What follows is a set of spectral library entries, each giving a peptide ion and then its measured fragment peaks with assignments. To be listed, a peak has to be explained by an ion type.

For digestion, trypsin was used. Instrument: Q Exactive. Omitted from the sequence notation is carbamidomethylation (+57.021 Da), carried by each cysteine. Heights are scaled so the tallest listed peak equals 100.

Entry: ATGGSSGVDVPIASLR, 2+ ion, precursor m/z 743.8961
145.097 12 a2
173.092 8 b2
175.119 16 y1
212.104 9 b3-H2O
287.133 10 b4
656.408 100 y6
755.477 27 y7
870.507 65 y8
1026.589 31 y10
1113.619 28 y11
Assignment confidence: 0.99